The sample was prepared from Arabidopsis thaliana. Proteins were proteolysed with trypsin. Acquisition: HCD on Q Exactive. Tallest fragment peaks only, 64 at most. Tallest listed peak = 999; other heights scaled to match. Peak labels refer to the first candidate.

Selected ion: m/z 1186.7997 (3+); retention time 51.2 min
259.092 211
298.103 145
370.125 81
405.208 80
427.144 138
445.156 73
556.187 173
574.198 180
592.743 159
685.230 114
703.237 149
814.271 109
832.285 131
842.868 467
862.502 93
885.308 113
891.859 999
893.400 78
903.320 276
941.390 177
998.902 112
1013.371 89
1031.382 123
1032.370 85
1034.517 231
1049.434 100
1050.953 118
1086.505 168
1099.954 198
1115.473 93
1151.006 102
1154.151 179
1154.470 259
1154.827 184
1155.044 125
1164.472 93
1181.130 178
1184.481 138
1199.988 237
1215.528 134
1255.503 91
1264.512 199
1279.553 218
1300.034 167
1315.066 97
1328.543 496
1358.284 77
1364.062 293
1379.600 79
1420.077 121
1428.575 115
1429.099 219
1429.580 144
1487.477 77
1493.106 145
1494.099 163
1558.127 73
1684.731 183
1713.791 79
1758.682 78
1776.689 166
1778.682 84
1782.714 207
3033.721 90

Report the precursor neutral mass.
The neutral mass is 3557.377 Da, from (m/z − 1.00728) × 3.

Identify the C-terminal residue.
Arginine, written R.

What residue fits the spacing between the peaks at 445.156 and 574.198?
Difference 129.042, in line with glutamate (E) (residue mass 129.043).

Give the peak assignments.
int. EE 259.092; b3-18 298.103; y3 405.208; b4-18 427.144; b4 445.156; b5-18 556.187; b5 574.198; y9^2 592.743; b6-18 685.230; b6 703.237; b7-18 814.271; b7 832.285; y14-98^2 842.868; b8-18 885.308; y14^2 891.859; b8 903.320; y15^2 941.390; y16^2 998.902; b10-18 1013.371; b10 1031.382; y17^2 1049.434; y18-98^2 1050.953; y9-98 1086.505; y18^2 1099.954; y19-98^2 1115.473; y20-98^2 1151.006; precursor-98^3 1154.151; y19^2 1164.472; precursor-17^3 1181.130; y9 1184.481; y20^2 1199.988; y21-18^2 1255.503; y21^2 1264.512; y23-98^2 1279.553; y22^2 1300.034; y24-98^2 1315.066; y23^2 1328.543; y24^2 1364.062; y25-98^2 1379.600; y25-17^2 1420.077; y25^2 1428.575; y26^2 1493.106; y14-98 1684.731; b17-18 1758.682; b17 1776.689; y14 1782.714

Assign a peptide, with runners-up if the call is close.
EGEEEEEAGAEAETTDVPENEEPEKS[Phospho]EETER (0.95)